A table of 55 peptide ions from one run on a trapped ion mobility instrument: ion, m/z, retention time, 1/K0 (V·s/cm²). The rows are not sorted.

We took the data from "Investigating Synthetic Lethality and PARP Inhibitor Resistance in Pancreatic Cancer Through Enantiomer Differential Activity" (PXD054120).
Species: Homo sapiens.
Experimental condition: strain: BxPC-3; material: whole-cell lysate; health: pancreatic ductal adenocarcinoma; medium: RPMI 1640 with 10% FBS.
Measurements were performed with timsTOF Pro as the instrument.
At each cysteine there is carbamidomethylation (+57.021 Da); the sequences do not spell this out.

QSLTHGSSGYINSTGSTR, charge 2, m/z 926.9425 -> 1/K0 1.106, RT 17.8 min
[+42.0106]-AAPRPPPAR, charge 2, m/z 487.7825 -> 1/K0 0.815, RT 16.3 min
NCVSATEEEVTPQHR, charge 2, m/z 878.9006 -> 1/K0 1.115, RT 19.7 min
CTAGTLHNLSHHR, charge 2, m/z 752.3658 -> 1/K0 1.048, RT 7.4 min
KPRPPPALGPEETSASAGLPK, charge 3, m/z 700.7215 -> 1/K0 0.918, RT 23.9 min
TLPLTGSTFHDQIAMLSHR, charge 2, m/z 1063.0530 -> 1/K0 1.219, RT 38.5 min
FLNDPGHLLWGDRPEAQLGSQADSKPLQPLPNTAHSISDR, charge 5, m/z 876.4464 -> 1/K0 1.094, RT 39.3 min
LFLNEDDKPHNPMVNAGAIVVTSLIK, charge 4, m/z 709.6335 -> 1/K0 1.012, RT 49.0 min
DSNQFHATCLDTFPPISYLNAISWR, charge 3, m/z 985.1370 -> 1/K0 1.019, RT 58.2 min
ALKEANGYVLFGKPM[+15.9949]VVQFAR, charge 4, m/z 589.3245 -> 1/K0 0.878, RT 39.2 min
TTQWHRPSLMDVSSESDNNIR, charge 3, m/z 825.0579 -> 1/K0 0.941, RT 29.1 min
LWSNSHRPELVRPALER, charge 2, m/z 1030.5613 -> 1/K0 1.217, RT 24.8 min
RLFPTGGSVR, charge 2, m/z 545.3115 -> 1/K0 0.877, RT 20.5 min
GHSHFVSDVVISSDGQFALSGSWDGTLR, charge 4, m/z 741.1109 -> 1/K0 0.979, RT 58.1 min
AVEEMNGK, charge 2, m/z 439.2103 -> 1/K0 0.774, RT 8.0 min
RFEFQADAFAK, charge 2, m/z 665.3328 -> 1/K0 0.973, RT 31.6 min
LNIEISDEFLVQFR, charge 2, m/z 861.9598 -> 1/K0 1.083, RT 58.8 min
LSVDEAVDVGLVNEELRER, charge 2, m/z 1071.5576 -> 1/K0 1.287, RT 42.4 min
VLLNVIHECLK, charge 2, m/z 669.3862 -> 1/K0 1.036, RT 33.4 min
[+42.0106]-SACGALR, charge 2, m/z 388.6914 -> 1/K0 0.768, RT 8.1 min
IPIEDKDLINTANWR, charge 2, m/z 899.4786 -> 1/K0 1.113, RT 37.1 min
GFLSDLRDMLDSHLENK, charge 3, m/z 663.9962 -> 1/K0 0.930, RT 50.0 min
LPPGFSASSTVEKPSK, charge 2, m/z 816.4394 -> 1/K0 1.105, RT 23.9 min
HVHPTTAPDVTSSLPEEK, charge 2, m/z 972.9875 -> 1/K0 1.153, RT 22.4 min
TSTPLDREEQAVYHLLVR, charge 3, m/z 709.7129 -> 1/K0 0.972, RT 45.6 min
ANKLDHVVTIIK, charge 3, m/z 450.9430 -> 1/K0 0.812, RT 24.4 min
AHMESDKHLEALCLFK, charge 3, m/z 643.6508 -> 1/K0 0.881, RT 30.1 min
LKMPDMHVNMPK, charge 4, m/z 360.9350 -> 1/K0 0.731, RT 30.0 min
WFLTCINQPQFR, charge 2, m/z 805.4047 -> 1/K0 1.053, RT 45.2 min
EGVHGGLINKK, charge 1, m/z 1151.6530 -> 1/K0 1.136, RT 7.4 min
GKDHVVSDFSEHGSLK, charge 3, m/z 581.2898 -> 1/K0 0.848, RT 17.6 min
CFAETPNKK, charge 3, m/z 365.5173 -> 1/K0 0.702, RT 7.7 min
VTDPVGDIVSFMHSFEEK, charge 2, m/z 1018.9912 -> 1/K0 1.240, RT 57.3 min
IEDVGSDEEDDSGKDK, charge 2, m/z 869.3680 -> 1/K0 1.059, RT 14.9 min
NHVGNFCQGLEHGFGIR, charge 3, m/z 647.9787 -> 1/K0 0.916, RT 31.5 min
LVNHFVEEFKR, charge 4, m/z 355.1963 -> 1/K0 0.721, RT 25.0 min
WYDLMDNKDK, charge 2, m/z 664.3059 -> 1/K0 0.992, RT 29.0 min
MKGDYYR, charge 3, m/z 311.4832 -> 1/K0 0.672, RT 7.8 min
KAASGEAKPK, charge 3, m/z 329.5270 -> 1/K0 0.694, RT 3.3 min
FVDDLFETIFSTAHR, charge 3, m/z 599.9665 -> 1/K0 0.882, RT 54.2 min
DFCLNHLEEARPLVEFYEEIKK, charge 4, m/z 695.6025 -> 1/K0 0.946, RT 47.9 min
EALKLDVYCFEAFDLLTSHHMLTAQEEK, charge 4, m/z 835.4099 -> 1/K0 1.044, RT 50.7 min
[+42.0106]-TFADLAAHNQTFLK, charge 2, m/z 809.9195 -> 1/K0 1.083, RT 47.0 min
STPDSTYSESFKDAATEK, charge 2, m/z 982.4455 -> 1/K0 1.147, RT 24.3 min
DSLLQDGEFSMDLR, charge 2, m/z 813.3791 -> 1/K0 1.042, RT 58.7 min
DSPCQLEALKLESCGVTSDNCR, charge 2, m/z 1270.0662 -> 1/K0 1.273, RT 34.3 min
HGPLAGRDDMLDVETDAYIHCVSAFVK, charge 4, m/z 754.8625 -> 1/K0 1.011, RT 45.6 min
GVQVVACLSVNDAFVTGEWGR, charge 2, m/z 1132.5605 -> 1/K0 1.243, RT 58.2 min
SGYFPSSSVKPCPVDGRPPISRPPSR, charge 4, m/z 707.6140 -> 1/K0 0.919, RT 27.1 min
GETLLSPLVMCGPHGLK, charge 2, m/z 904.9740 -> 1/K0 1.191, RT 40.3 min
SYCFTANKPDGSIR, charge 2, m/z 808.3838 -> 1/K0 1.045, RT 23.4 min
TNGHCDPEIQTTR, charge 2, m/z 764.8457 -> 1/K0 0.995, RT 13.9 min
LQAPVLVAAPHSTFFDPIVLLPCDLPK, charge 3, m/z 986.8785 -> 1/K0 1.080, RT 58.8 min
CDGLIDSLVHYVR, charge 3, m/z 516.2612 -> 1/K0 0.846, RT 45.0 min
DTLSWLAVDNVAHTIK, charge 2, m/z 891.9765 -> 1/K0 1.223, RT 45.3 min